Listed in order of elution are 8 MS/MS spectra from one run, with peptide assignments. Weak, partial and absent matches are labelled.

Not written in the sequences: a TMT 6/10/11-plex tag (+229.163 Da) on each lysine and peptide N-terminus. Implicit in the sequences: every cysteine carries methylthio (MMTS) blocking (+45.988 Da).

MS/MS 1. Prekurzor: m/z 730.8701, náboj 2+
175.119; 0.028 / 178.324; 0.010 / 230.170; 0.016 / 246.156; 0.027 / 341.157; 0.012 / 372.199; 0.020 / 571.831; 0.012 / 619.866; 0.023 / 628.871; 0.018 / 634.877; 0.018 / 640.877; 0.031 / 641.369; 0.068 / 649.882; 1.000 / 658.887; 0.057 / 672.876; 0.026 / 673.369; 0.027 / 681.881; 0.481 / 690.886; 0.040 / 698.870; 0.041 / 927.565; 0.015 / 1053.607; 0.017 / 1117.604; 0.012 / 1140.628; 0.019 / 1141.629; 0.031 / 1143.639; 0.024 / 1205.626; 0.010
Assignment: M[Oxidation]KQEGS[Phospho]AR
Confidence: 90%
Matched intensity: 31% | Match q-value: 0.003 | Protein: 26S proteasome non-ATPase regulatory subunit 3 (Psmd3, P14685) | Observed mass: 1459.726 Da
Peak annotations:
175.119; 0.028 [y1] / 178.324; 0.010 [?] / 230.170; 0.016 [tag ion] / 246.156; 0.027 [y2] / 341.157; 0.012 [?] / 372.199; 0.020 [y4-H3PO4] / 571.831; 0.012 [?] / 619.866; 0.023 [?] / 628.871; 0.018 [?] / 634.877; 0.018 [?] / 640.877; 0.031 [?] / 641.369; 0.068 [?] / 649.882; 1.000 [?] / 658.887; 0.057 [?] / 672.876; 0.026 [?] / 673.369; 0.027 [?] / 681.881; 0.481 [p-H3PO4^2] / 690.886; 0.040 [?] / 698.870; 0.041 [p-CH4SO^2] / 927.565; 0.015 [b4-CH4SO] / 1053.607; 0.017 [?] / 1117.604; 0.012 [b6-H3PO4] / 1140.628; 0.019 [?] / 1141.629; 0.031 [?] / 1143.639; 0.024 [?] / 1205.626; 0.010 [?]

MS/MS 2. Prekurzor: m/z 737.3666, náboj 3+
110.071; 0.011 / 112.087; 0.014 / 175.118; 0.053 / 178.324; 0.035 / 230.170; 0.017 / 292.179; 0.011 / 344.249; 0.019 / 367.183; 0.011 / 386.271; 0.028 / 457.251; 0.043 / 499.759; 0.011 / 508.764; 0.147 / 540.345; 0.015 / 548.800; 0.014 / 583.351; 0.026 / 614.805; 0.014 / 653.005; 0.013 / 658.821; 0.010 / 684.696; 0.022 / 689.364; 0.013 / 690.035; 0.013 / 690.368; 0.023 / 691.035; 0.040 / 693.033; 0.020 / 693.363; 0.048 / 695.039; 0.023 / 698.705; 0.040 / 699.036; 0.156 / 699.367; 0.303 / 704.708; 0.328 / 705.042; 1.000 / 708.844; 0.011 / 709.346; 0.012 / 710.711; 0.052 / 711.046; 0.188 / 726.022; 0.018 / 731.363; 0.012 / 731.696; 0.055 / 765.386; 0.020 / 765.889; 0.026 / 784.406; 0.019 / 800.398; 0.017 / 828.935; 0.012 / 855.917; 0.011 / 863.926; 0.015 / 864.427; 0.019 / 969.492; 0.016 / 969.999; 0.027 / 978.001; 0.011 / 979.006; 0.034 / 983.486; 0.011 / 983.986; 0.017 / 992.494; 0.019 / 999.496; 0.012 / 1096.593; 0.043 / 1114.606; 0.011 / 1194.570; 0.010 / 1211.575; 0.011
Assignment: RQS[Phospho]LTSPDSQSTRPANR
Confidence: 90%
Matched intensity: 30% | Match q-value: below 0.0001 | Protein: HECT-type E3 ubiquitin transferase (Herc1, E9PZP8) | Observed mass: 2209.078 Da
Peak annotations:
110.071; 0.011 [?] / 112.087; 0.014 [imm. R-NH3] / 175.118; 0.053 [y1] / 178.324; 0.035 [?] / 230.170; 0.017 [tag ion] / 292.179; 0.011 [b3-H3PO4^2] / 344.249; 0.019 [?] / 367.183; 0.011 [?] / 386.271; 0.028 [b1] / 457.251; 0.043 [y4] / 499.759; 0.011 [y9-H2O^2] / 508.764; 0.147 [y9^2] / 540.345; 0.015 [?] / 548.800; 0.014 [b8-H3PO4^2] / 583.351; 0.026 [b3-H3PO4] / 614.805; 0.014 [y11^2] / 653.005; 0.013 [?] / 658.821; 0.010 [?] / 684.696; 0.022 [?] / 689.364; 0.013 [?] / 690.035; 0.013 [?] / 690.368; 0.023 [?] / 691.035; 0.040 [?] / 693.033; 0.020 [?] / 693.363; 0.048 [?] / 695.039; 0.023 [?] / 698.705; 0.040 [?] / 699.036; 0.156 [?] / 699.367; 0.303 [?] / 704.708; 0.328 [p-H3PO4^3] / 705.042; 1.000 [?] / 708.844; 0.011 [y13^2] / 709.346; 0.012 [y13^2 M+1] / 710.711; 0.052 [?] / 711.046; 0.188 [?] / 726.022; 0.018 [?] / 731.363; 0.012 [p-H2O^3] / 731.696; 0.055 [p-NH3^3] / 765.386; 0.020 [y14^2] / 765.889; 0.026 [y14^2 M+1] / 784.406; 0.019 [y7-NH3] / 800.398; 0.017 [?] / 828.935; 0.012 [?] / 855.917; 0.011 [?] / 863.926; 0.015 [y16-H3PO4^2] / 864.427; 0.019 [y16-H3PO4^2 M+1] / 969.492; 0.016 [?] / 969.999; 0.027 [?] / 978.001; 0.011 [?] / 979.006; 0.034 [?] / 983.486; 0.011 [?] / 983.986; 0.017 [?] / 992.494; 0.019 [?] / 999.496; 0.012 [y9-NH3] / 1096.593; 0.043 [b8-H3PO4] / 1114.606; 0.011 [?] / 1194.570; 0.010 [b8] / 1211.575; 0.011 [y11-NH3]

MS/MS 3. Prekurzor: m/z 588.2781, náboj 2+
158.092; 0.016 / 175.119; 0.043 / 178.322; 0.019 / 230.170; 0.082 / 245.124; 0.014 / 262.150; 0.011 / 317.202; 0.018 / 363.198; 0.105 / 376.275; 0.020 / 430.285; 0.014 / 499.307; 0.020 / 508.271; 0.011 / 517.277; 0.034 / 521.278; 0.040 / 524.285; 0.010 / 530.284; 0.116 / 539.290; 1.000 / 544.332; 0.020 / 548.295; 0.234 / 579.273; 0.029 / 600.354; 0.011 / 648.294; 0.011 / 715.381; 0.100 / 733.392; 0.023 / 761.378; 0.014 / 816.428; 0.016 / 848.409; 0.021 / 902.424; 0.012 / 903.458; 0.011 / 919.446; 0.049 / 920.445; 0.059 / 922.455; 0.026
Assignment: SLS[Phospho]TDTSR
Confidence: 98%
Matched intensity: 69% | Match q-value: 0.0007 | Protein: Testis-expressed protein 2 (Tex2, Q6ZPJ0) | Observed mass: 1174.542 Da
Peak annotations:
158.092; 0.016 [y1-NH3] / 175.119; 0.043 [y1] / 178.322; 0.019 [?] / 230.170; 0.082 [tag ion] / 245.124; 0.014 [y2-NH3] / 262.150; 0.011 [y2] / 317.202; 0.018 [b1] / 363.198; 0.105 [y3] / 376.275; 0.020 [?] / 430.285; 0.014 [b2] / 499.307; 0.020 [b3-H3PO4] / 508.271; 0.011 [?] / 517.277; 0.034 [?] / 521.278; 0.040 [?] / 524.285; 0.010 [?] / 530.284; 0.116 [?] / 539.290; 1.000 [p-H3PO4^2] / 544.332; 0.020 [?] / 548.295; 0.234 [?] / 579.273; 0.029 [y5] / 600.354; 0.011 [b4-H3PO4] / 648.294; 0.011 [y6-H3PO4] / 715.381; 0.100 [b5-H3PO4] / 733.392; 0.023 [?] / 761.378; 0.014 [y7-H3PO4] / 816.428; 0.016 [b6-H3PO4] / 848.409; 0.021 [?] / 902.424; 0.012 [?] / 903.458; 0.011 [b7-H3PO4] / 919.446; 0.049 [?] / 920.445; 0.059 [?] / 922.455; 0.026 [?]

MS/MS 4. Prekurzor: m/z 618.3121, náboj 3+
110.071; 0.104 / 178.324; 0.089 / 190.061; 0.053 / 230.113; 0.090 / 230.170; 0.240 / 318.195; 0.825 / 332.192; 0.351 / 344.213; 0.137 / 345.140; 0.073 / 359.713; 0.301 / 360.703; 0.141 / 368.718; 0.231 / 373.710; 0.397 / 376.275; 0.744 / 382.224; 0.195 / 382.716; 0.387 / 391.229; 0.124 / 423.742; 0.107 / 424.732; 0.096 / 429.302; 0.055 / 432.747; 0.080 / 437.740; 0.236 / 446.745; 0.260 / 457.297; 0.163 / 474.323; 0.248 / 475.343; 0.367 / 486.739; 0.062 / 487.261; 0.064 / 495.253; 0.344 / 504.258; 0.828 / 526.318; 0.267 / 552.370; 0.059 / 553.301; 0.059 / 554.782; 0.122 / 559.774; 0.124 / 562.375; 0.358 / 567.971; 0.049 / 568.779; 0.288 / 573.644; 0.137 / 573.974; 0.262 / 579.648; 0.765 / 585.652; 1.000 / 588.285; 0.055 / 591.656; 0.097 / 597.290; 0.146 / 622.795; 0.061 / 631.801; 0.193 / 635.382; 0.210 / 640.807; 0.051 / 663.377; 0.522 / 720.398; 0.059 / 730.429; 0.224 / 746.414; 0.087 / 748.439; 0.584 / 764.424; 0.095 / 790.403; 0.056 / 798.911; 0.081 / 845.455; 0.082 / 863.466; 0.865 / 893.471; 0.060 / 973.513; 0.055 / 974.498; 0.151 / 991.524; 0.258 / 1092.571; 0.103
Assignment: NLS[Phospho]HTQDEGSVK
Confidence: 99%
Matched intensity: 59% | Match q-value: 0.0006 | Protein: Uveal autoantigen with coiled-coil domains and ankyrin repeats (Uaca, Q8CGB3) | Observed mass: 1851.914 Da
Peak annotations:
110.071; 0.104 [imm. H] / 178.324; 0.089 [?] / 190.061; 0.053 [?] / 230.113; 0.090 [internal TQ] / 230.170; 0.240 [tag ion] / 318.195; 0.825 [?] / 332.192; 0.351 [b4-H3PO4^2] / 344.213; 0.137 [b1] / 345.140; 0.073 [internal TQD] / 359.713; 0.301 [?] / 360.703; 0.141 [?] / 368.718; 0.231 [?] / 373.710; 0.397 [?] / 376.275; 0.744 [y1] / 382.224; 0.195 [?] / 382.716; 0.387 [b5-H3PO4^2] / 391.229; 0.124 [?] / 423.742; 0.107 [?] / 424.732; 0.096 [?] / 429.302; 0.055 [a2] / 432.747; 0.080 [?] / 437.740; 0.236 [?] / 446.745; 0.260 [b6-H3PO4^2] / 457.297; 0.163 [b2] / 474.323; 0.248 [?] / 475.343; 0.367 [y2] / 486.739; 0.062 [?] / 487.261; 0.064 [y7-H2O^2] / 495.253; 0.344 [?] / 504.258; 0.828 [b7-H3PO4^2] / 526.318; 0.267 [b3-H3PO4] / 552.370; 0.059 [?] / 553.301; 0.059 [?] / 554.782; 0.122 [?] / 559.774; 0.124 [?] / 562.375; 0.358 [y3] / 567.971; 0.049 [?] / 568.779; 0.288 [b8-H3PO4^2] / 573.644; 0.137 [?] / 573.974; 0.262 [?] / 579.648; 0.765 [?] / 585.652; 1.000 [p-H3PO4^3] / 588.285; 0.055 [?] / 591.656; 0.097 [?] / 597.290; 0.146 [b9-H3PO4^2] / 622.795; 0.061 [?] / 631.801; 0.193 [?] / 635.382; 0.210 [?] / 640.807; 0.051 [b10-H3PO4^2] / 663.377; 0.522 [b4-H3PO4] / 720.398; 0.059 [?] / 730.429; 0.224 [y5-H2O] / 746.414; 0.087 [?] / 748.439; 0.584 [y5] / 764.424; 0.095 [b5-H3PO4] / 790.403; 0.056 [?] / 798.911; 0.081 [?] / 845.455; 0.082 [y6-H2O] / 863.466; 0.865 [y6] / 893.471; 0.060 [?] / 973.513; 0.055 [y7-H2O] / 974.498; 0.151 [y7-NH3] / 991.524; 0.258 [y7] / 1092.571; 0.103 [y8]

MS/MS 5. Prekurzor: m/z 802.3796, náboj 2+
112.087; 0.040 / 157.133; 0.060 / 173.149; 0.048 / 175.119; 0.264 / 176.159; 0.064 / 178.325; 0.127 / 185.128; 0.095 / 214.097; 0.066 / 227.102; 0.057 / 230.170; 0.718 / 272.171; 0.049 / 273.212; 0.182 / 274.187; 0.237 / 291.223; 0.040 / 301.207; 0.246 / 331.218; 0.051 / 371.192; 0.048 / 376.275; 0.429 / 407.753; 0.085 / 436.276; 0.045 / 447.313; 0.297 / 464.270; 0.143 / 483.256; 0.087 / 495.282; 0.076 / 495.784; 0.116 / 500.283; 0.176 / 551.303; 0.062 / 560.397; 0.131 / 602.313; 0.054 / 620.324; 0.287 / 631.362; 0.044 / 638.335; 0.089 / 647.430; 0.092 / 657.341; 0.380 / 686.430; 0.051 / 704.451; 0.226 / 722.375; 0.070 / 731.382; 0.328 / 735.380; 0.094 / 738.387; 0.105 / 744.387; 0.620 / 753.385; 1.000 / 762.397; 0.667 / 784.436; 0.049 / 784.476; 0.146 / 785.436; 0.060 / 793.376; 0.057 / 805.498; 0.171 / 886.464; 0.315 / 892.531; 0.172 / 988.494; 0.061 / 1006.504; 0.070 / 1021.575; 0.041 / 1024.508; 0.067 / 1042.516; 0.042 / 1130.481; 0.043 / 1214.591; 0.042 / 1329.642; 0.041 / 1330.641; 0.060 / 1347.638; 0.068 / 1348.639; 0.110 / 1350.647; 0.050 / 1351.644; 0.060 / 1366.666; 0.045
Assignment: AYSS[Phospho]PSTTPEVR
Confidence: 80%
Also possible: AYSSPSTT[Phospho]PEVR - 10%; AYSSPS[Phospho]TTPEVR - 5%
Too few site-determining ions to place the modification firmly.
Observed mass: 1602.745 Da
Peak annotations under the best match:
112.087; 0.040 [imm. R-NH3] / 157.133; 0.060 [?] / 173.149; 0.048 [?] / 175.119; 0.264 [y1] / 176.159; 0.064 [?] / 178.325; 0.127 [?] / 185.128; 0.095 [?] / 214.097; 0.066 [?] / 227.102; 0.057 [?] / 230.170; 0.718 [tag ion] / 272.171; 0.049 [?] / 273.212; 0.182 [a1] / 274.187; 0.237 [y2] / 291.223; 0.040 [?] / 301.207; 0.246 [b1] / 331.218; 0.051 [?] / 371.192; 0.048 [?] / 376.275; 0.429 [?] / 407.753; 0.085 [?] / 436.276; 0.045 [a2] / 447.313; 0.297 [?] / 464.270; 0.143 [b2] / 483.256; 0.087 [y4-NH3] / 495.282; 0.076 [?] / 495.784; 0.116 [?] / 500.283; 0.176 [y4] / 551.303; 0.062 [b3] / 560.397; 0.131 [?] / 602.313; 0.054 [?] / 620.324; 0.287 [b4-H3PO4] / 631.362; 0.044 [?] / 638.335; 0.089 [?] / 647.430; 0.092 [?] / 657.341; 0.380 [?] / 686.430; 0.051 [?] / 704.451; 0.226 [?] / 722.375; 0.070 [?] / 731.382; 0.328 [?] / 735.380; 0.094 [?] / 738.387; 0.105 [?] / 744.387; 0.620 [?] / 753.385; 1.000 [?] / 762.397; 0.667 [?] / 784.436; 0.049 [?] / 784.476; 0.146 [?] / 785.436; 0.060 [?] / 793.376; 0.057 [p-H2O^2] / 805.498; 0.171 [?] / 886.464; 0.315 [y8] / 892.531; 0.172 [?] / 988.494; 0.061 [?] / 1006.504; 0.070 [b8-H3PO4] / 1021.575; 0.041 [?] / 1024.508; 0.067 [?] / 1042.516; 0.042 [y10-H3PO4] / 1130.481; 0.043 [?] / 1214.591; 0.042 [?] / 1329.642; 0.041 [?] / 1330.641; 0.060 [?] / 1347.638; 0.068 [?] / 1348.639; 0.110 [?] / 1350.647; 0.050 [?] / 1351.644; 0.060 [?] / 1366.666; 0.045 [?]

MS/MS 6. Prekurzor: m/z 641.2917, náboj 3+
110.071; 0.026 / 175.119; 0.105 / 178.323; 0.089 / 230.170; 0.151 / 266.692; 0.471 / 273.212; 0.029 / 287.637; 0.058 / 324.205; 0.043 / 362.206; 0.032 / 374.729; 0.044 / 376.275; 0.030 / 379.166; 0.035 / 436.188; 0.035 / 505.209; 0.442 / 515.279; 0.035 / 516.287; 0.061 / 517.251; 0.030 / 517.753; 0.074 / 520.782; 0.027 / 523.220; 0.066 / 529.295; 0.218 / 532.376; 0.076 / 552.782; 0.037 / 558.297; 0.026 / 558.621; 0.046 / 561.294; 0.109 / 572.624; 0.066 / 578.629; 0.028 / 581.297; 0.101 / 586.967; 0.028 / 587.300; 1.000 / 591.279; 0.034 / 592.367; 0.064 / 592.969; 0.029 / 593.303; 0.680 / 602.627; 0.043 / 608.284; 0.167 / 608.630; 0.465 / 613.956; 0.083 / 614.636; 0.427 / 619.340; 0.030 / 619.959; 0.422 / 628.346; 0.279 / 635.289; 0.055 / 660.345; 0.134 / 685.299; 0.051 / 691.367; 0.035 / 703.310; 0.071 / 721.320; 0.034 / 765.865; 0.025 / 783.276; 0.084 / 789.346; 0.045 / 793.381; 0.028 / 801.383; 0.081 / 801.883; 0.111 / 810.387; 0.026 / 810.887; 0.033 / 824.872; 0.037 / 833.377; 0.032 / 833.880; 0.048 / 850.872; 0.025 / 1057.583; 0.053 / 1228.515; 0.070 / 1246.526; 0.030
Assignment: CGS[Phospho]PTPM[Oxidation]ETDKR
Confidence: 98%
Matched intensity: 45% | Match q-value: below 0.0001 | Protein: Kinase (Itpkb, B2RXC2) | Observed mass: 1920.853 Da
Peak annotations:
110.071; 0.026 [?] / 175.119; 0.105 [y1] / 178.323; 0.089 [?] / 230.170; 0.151 [tag ion] / 266.692; 0.471 [y2^2] / 273.212; 0.029 [?] / 287.637; 0.058 [?] / 324.205; 0.043 [y3^2] / 362.206; 0.032 [?] / 374.729; 0.044 [y4^2] / 376.275; 0.030 [?] / 379.166; 0.035 [b1] / 436.188; 0.035 [b2] / 505.209; 0.442 [b3-H3PO4] / 515.279; 0.035 [?] / 516.287; 0.061 [?] / 517.251; 0.030 [?] / 517.753; 0.074 [?] / 520.782; 0.027 [?] / 523.220; 0.066 [?] / 529.295; 0.218 [y7-CH4SO^2] / 532.376; 0.076 [y2] / 552.782; 0.037 [y7-NH3^2] / 558.297; 0.026 [?] / 558.621; 0.046 [?] / 561.294; 0.109 [y7^2] / 572.624; 0.066 [?] / 578.629; 0.028 [?] / 581.297; 0.101 [?] / 586.967; 0.028 [?] / 587.300; 1.000 [?] / 591.279; 0.034 [?] / 592.367; 0.064 [?] / 592.969; 0.029 [?] / 593.303; 0.680 [?] / 602.627; 0.043 [?] / 608.284; 0.167 [?] / 608.630; 0.465 [p-H3PO4^3] / 613.956; 0.083 [?] / 614.636; 0.427 [?] / 619.340; 0.030 [?] / 619.959; 0.422 [p-CH4SO^3] / 628.346; 0.279 [y9-CH4SO^2] / 635.289; 0.055 [p-H2O^3] / 660.345; 0.134 [y9^2] / 685.299; 0.051 [?] / 691.367; 0.035 [?] / 703.310; 0.071 [b5-H3PO4] / 721.320; 0.034 [?] / 765.865; 0.025 [?] / 783.276; 0.084 [b5-H2O] / 789.346; 0.045 [?] / 793.381; 0.028 [?] / 801.383; 0.081 [?] / 801.883; 0.111 [?] / 810.387; 0.026 [?] / 810.887; 0.033 [?] / 824.872; 0.037 [?] / 833.377; 0.032 [?] / 833.880; 0.048 [?] / 850.872; 0.025 [?] / 1057.583; 0.053 [y7-CH4SO] / 1228.515; 0.070 [?] / 1246.526; 0.030 [?]

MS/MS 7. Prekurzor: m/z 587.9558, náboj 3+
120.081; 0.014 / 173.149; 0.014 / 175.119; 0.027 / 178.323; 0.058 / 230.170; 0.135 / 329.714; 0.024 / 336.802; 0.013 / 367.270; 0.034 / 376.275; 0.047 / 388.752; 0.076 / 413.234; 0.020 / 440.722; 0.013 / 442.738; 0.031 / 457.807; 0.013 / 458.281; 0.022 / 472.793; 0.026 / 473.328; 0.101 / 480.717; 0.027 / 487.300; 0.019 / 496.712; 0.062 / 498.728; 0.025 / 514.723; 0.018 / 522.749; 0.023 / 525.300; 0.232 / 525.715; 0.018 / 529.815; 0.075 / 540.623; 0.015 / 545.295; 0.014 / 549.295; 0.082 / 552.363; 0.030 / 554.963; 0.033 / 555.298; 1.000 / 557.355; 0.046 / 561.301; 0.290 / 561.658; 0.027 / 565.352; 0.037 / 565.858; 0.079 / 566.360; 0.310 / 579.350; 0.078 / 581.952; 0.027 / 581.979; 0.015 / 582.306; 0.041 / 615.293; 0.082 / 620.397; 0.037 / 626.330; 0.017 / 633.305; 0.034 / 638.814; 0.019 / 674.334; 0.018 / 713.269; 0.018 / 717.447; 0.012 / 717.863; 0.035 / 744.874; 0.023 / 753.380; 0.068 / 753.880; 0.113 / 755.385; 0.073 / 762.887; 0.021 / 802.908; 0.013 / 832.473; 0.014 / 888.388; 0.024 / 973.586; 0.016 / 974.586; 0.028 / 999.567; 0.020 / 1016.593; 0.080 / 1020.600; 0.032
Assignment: GGS[Phospho]SDGTDRFPK
Confidence: 95%
Matched intensity: 45% | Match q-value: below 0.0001 | Protein: Transcriptional regulator ATRX (Atrx, Q61687) | Observed mass: 1760.846 Da
Peak annotations:
120.081; 0.014 [imm. F] / 173.149; 0.014 [?] / 175.119; 0.027 [?] / 178.323; 0.058 [?] / 230.170; 0.135 [tag ion] / 329.714; 0.024 [?] / 336.802; 0.013 [?] / 367.270; 0.034 [?] / 376.275; 0.047 [y1] / 388.752; 0.076 [y4^2] / 413.234; 0.020 [b3-H3PO4] / 440.722; 0.013 [?] / 442.738; 0.031 [?] / 457.807; 0.013 [?] / 458.281; 0.022 [?] / 472.793; 0.026 [?] / 473.328; 0.101 [y2] / 480.717; 0.027 [?] / 487.300; 0.019 [?] / 496.712; 0.062 [?] / 498.728; 0.025 [?] / 514.723; 0.018 [?] / 522.749; 0.023 [b9-H3PO4^2] / 525.300; 0.232 [y7^2] / 525.715; 0.018 [?] / 529.815; 0.075 [?] / 540.623; 0.015 [?] / 545.295; 0.014 [?] / 549.295; 0.082 [?] / 552.363; 0.030 [?] / 554.963; 0.033 [?] / 555.298; 1.000 [p-H3PO4^3] / 557.355; 0.046 [?] / 561.301; 0.290 [?] / 561.658; 0.027 [?] / 565.352; 0.037 [?] / 565.858; 0.079 [?] / 566.360; 0.310 [?] / 579.350; 0.078 [?] / 581.952; 0.027 [p-H2O^3] / 581.979; 0.015 [?] / 582.306; 0.041 [?] / 615.293; 0.082 [b5-H3PO4] / 620.397; 0.037 [y3] / 626.330; 0.017 [y9^2] / 633.305; 0.034 [?] / 638.814; 0.019 [?] / 674.334; 0.018 [?] / 713.269; 0.018 [b5] / 717.447; 0.012 [?] / 717.863; 0.035 [?] / 744.874; 0.023 [?] / 753.380; 0.068 [?] / 753.880; 0.113 [?] / 755.385; 0.073 [?] / 762.887; 0.021 [?] / 802.908; 0.013 [?] / 832.473; 0.014 [?] / 888.388; 0.024 [b8-H3PO4] / 973.586; 0.016 [?] / 974.586; 0.028 [?] / 999.567; 0.020 [?] / 1016.593; 0.080 [?] / 1020.600; 0.032 [?]

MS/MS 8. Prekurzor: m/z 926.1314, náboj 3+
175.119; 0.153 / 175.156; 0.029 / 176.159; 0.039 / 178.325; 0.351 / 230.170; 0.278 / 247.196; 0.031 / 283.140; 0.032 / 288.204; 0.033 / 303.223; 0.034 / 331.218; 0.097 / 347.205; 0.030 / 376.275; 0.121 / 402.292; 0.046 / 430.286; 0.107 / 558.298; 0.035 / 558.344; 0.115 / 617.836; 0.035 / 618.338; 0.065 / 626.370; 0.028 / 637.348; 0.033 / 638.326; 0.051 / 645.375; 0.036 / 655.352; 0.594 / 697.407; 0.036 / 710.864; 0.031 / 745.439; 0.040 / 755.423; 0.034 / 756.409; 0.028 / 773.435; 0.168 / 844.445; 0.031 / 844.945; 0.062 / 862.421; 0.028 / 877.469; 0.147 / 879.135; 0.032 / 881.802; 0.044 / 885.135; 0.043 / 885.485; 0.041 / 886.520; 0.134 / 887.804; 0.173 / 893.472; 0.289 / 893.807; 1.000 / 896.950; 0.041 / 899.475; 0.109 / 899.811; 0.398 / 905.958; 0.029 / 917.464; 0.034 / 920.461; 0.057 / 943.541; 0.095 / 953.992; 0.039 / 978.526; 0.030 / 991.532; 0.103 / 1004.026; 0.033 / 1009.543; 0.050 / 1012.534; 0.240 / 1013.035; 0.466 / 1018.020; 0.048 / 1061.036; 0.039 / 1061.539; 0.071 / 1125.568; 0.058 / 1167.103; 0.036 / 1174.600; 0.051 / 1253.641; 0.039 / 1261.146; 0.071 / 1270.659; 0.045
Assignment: TVQSQIGPSSTESRPLGS[Phospho]PPNATR
Confidence: 80%
Also possible: TVQSQIGPSSTES[Phospho]RPLGSPPNATR - 15%
Too few site-determining ions to place the modification firmly.
Protein: PHD finger protein 12 (Phf12, Q5SPL2) | Observed mass: 2775.372 Da
Peak annotations under the best match:
175.119; 0.153 [y1] / 175.156; 0.029 [?] / 176.159; 0.039 [?] / 178.325; 0.351 [?] / 230.170; 0.278 [tag ion] / 247.196; 0.031 [?] / 283.140; 0.032 [internal PNA] / 288.204; 0.033 [?] / 303.223; 0.034 [a1] / 331.218; 0.097 [b1] / 347.205; 0.030 [y3] / 376.275; 0.121 [?] / 402.292; 0.046 [a2] / 430.286; 0.107 [b2] / 558.298; 0.035 [y5] / 558.344; 0.115 [b3] / 617.836; 0.035 [y12-H3PO4^2] / 618.338; 0.065 [?] / 626.370; 0.028 [?] / 637.348; 0.033 [y6-H2O] / 638.326; 0.051 [y6-NH3] / 645.375; 0.036 [b4] / 655.352; 0.594 [y6] / 697.407; 0.036 [?] / 710.864; 0.031 [?] / 745.439; 0.040 [a5] / 755.423; 0.034 [b5-H2O] / 756.409; 0.028 [b5-NH3] / 773.435; 0.168 [b5] / 844.445; 0.031 [b14^2] / 844.945; 0.062 [b14^2 M+1] / 862.421; 0.028 [?] / 877.469; 0.147 [?] / 879.135; 0.032 [?] / 881.802; 0.044 [?] / 885.135; 0.043 [?] / 885.485; 0.041 [?] / 886.520; 0.134 [b6] / 887.804; 0.173 [?] / 893.472; 0.289 [p-H3PO4^3] / 893.807; 1.000 [?] / 896.950; 0.041 [y18-H3PO4^2] / 899.475; 0.109 [?] / 899.811; 0.398 [?] / 905.958; 0.029 [?] / 917.464; 0.034 [?] / 920.461; 0.057 [p-NH3^3] / 943.541; 0.095 [b7] / 953.992; 0.039 [?] / 978.526; 0.030 [?] / 991.532; 0.103 [y10-H3PO4] / 1004.026; 0.033 [?] / 1009.543; 0.050 [?] / 1012.534; 0.240 [b18-H3PO4^2] / 1013.035; 0.466 [b18-H3PO4^2 M+1] / 1018.020; 0.048 [?] / 1061.036; 0.039 [y21-H3PO4^2] / 1061.539; 0.071 [y21-H3PO4^2 M+1] / 1125.568; 0.058 [?] / 1167.103; 0.036 [?] / 1174.600; 0.051 [y23-H3PO4^2] / 1253.641; 0.039 [?] / 1261.146; 0.071 [?] / 1270.659; 0.045 [?]

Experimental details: Taxon: Mus musculus. Sample details: strain: C57BL/6J; material: quadriceps muscle; extract: TiO2 phosphopeptide enrichment (acetyl-lysine flow-through); sex: female; mixed groups: young, aged, aged + Corylin, pooled reference. For digestion, trypsin was used. Which instrument? Orbitrap Fusion Lumos.